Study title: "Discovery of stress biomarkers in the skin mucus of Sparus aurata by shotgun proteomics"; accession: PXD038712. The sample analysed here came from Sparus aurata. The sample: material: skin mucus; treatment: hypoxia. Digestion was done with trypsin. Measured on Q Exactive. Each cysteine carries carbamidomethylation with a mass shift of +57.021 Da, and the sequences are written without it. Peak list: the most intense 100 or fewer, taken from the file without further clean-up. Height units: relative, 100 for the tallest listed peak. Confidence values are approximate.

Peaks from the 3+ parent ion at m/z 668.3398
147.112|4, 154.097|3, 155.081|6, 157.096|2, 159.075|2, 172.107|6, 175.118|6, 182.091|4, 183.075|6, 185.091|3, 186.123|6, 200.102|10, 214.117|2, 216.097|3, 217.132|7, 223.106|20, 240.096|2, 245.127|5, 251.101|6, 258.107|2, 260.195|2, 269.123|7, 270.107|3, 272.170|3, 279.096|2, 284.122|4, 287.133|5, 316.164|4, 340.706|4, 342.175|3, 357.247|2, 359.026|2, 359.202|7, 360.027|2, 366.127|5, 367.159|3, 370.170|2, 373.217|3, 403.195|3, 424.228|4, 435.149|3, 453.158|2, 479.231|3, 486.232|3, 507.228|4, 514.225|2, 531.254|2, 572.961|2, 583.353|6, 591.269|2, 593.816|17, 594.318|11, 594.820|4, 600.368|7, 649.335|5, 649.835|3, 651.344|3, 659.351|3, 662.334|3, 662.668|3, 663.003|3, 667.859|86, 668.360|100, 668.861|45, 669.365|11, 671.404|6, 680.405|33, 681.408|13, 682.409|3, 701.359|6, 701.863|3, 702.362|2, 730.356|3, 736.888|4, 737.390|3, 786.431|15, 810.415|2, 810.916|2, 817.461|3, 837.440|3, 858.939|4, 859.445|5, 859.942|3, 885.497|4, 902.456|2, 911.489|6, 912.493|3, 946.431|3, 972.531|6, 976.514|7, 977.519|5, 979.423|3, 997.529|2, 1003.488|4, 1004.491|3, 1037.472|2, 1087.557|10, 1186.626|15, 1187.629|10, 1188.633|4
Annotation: y1 (175.118), y2 (272.170), y3 (373.217), y5 (583.353), y6 (680.405), y6++ (340.706), y7 (817.461), y11 (1186.626), y11++ (593.816), y13++ (701.359), y15++ (810.415), y16++ (858.939), y16+++ (572.961), y17++ (902.456), b2 (200.102), b3 (287.133), b5 (531.254), y12-NH3++ (649.335), b2-H2O (182.091), b2-NH3 (183.075), b3-H2O (269.123), b3-NH3 (270.107), b4-NH3 (367.159), b5-NH3 (514.225), a2 (172.107), p-H2O+++ (662.334), int PG (155.081), int SP-CO (157.096), int AS (159.075), int SP (185.091), int SQ (216.097), int PF-CO (217.132), int PF (245.127), int PFA (316.164), int SQPG (370.170), int ASPF (403.195), int PGNTH (507.228), y11++ isotope (594.318), y11++ 2nd isotope (594.820), y12-NH3++ isotope (649.835), p-H2O+++ isotope (662.668), p-H2O+++ 2nd isotope (663.003), y6 isotope (681.408), y6 2nd isotope (682.409), y13++ isotope (701.863), y13++ 2nd isotope (702.362), y15++ isotope (810.916), y16++ isotope (859.445), y16++ 2nd isotope (859.942), y11 isotope (1187.629), y11 2nd isotope (1188.633)
Interpretation: QASPFASQPGNTHPPITPR (99%)
Formula: C88H135N27O27 | Share of listed intensity explained: 38% | Backbone bonds with an ion: 12 of 18 | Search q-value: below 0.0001 | Protein match: Rho GTPase-activating protein 17 (arhgap17b, A0A671YHQ2) | Protein positions: 634-652 | Species: Sparus aurata | Stretches of unproven order: Q1-A2, S7-Q8, P9-T12, P15-I16
Likely also present: SYDSVDAPATALK, charge 2, m/z 669.33; its peaks: y1 (147.112), b2 (251.101), y2 (260.195), b3 (366.127), b4 (453.158), y6 (600.368), y7 (671.404), y8 (786.431), y9 (885.497), y10 (972.531), y11 (1087.557)